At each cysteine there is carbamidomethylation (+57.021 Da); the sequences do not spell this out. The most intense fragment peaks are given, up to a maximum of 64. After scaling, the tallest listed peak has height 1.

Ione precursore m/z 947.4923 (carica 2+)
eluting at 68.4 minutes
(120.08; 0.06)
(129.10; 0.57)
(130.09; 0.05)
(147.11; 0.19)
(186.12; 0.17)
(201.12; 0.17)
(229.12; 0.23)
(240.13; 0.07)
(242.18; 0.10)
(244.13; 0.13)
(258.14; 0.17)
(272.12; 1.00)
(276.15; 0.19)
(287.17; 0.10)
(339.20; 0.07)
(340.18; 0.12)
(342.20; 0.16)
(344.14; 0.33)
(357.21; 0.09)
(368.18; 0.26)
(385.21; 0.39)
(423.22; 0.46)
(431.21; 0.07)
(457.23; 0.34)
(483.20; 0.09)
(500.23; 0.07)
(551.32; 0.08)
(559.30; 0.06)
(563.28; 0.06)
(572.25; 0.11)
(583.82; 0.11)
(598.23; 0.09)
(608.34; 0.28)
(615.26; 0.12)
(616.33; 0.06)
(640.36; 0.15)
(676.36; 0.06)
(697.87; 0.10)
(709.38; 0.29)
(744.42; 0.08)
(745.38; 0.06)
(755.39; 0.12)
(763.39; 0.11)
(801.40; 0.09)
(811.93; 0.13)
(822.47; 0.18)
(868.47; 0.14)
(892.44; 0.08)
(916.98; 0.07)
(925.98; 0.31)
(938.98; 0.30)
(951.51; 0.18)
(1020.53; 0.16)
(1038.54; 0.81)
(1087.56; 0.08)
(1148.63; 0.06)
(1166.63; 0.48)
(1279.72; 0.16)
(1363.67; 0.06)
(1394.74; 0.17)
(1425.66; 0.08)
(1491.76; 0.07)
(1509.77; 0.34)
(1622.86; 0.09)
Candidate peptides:
  (+43.01)-DLLDDLKSELTGKFEK - near certain, 99%
Mods: carbamylation on the N-terminus
Chemical formula: C83H136N20O30
Theoretical neutral mass: 1892.9731 Da
Precursor error: -1.6 ppm
Bond coverage: 15 of 15
Protein match: Annexin A5 (ANXA5, P08758)
Residues: 64-79
Species: Homo sapiens
Observed mass: 1892.970 Da
Residues whose order the peaks leave open: none
Peaks accounted for:
(120.08; 0.06) = imm. F
(129.10; 0.57) = y1-H2O
(130.09; 0.05) = y1-NH3
(147.11; 0.19) = y1
(186.12; 0.17) = int. GK
(201.12; 0.17) = int. LD-CO
(229.12; 0.23) = int. LD
(240.13; 0.07) = unknown
(242.18; 0.10) = int. LK
(244.13; 0.13) = a2
(258.14; 0.17) = y2-H2O
(272.12; 1.00) = b2
(276.15; 0.19) = y2
(287.17; 0.10) = int. TGK
(339.20; 0.07) = unknown
(340.18; 0.12) = unknown
(342.20; 0.16) = int. LLD
(344.14; 0.33) = int. LDD
(357.21; 0.09) = a3
(368.18; 0.26) = unknown
(385.21; 0.39) = b3
(423.22; 0.46) = y3
(431.21; 0.07) = int. SELT
(457.23; 0.34) = int. LLDD
(483.20; 0.09) = unknown
(500.23; 0.07) = b4
(551.32; 0.08) = y4
(559.30; 0.06) = unknown
(563.28; 0.06) = unknown
(572.25; 0.11) = unknown
(583.82; 0.11) = y10++
(598.23; 0.09) = unknown
(608.34; 0.28) = y5
(615.26; 0.12) = b5
(616.33; 0.06) = unknown
(640.36; 0.15) = y11++
(676.36; 0.06) = unknown
(697.87; 0.10) = y12++
(709.38; 0.29) = y6
(744.42; 0.08) = unknown
(745.38; 0.06) = unknown
(755.39; 0.12) = y13++
(763.39; 0.11) = unknown
(801.40; 0.09) = b14-NH3++
(811.93; 0.13) = y14++
(822.47; 0.18) = y7
(868.47; 0.14) = y15++
(892.44; 0.08) = unknown
(916.98; 0.07) = unknown
(925.98; 0.31) = unknown
(938.98; 0.30) = prec-NH3++
(951.51; 0.18) = y8
(1020.53; 0.16) = y9-H2O
(1038.54; 0.81) = y9
(1087.56; 0.08) = unknown
(1148.63; 0.06) = y10-H2O
(1166.63; 0.48) = y10
(1279.72; 0.16) = y11
(1363.67; 0.06) = unknown
(1394.74; 0.17) = y12
(1425.66; 0.08) = unknown
(1491.76; 0.07) = y13-H2O
(1509.77; 0.34) = y13
(1622.86; 0.09) = y14

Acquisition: Sample origin: Homo sapiens. Recorded for this sample: clinical group: histologically normal; time: fetal; material: heart; extract: basic reversed-phase peptide fractionation; method: basic reversed-phase fractionation, LTQ Orbitrap Elite; fraction: 12. The peptides come from proteins digested with trypsin. Ion dissociation was performed by HCD.